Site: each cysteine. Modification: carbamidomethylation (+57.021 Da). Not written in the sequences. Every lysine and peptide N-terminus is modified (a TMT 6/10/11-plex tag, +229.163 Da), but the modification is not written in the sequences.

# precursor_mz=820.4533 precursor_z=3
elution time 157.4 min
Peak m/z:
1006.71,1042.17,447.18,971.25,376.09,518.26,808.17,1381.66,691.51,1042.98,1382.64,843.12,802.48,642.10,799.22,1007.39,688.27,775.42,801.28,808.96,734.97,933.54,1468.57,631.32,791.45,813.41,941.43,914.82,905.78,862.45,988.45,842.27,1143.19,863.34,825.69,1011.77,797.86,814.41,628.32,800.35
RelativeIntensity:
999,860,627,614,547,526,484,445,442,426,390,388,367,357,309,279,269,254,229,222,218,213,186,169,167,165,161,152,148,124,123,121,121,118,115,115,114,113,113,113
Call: SQ[Deamidated]GPLEVAEAAVSQSSGLAAK
Confidence: tentative
Competing matches: SQGPLEVAEAAVSQSSGLAAK picked at isotope +1 [doubtful]; SQGPLEVAEAAVSQ[Deamidated]SSGLAAK [doubtful]
Species: Homo sapiens
Observed mass: 2458.338 Da
Annotation, taking the likeliest candidate: y1 376.09 | y2 447.18 | y3 518.26 | y4 631.32 | y5 688.27 | y6 775.42 | y7 862.45 | b6 842.27 | b7 941.43 | b11^2 642.10 | b12^2 691.51 | b14^2 799.22 | b15^2 843.12 | b17^2 914.82 | b18^2 971.25 | b20^2 1042.17 | b17-H2O^2 905.78 | y19^2 or b19^2 1007.39

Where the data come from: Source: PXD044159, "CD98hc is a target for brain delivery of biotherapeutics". The sample derives from Homo sapiens. Proteins were cut into peptides with trypsin. For these measurements the instrument was Orbitrap Fusion and fragmentation was done by CID. The fragment scans are low resolution (about ±0.5 m/z).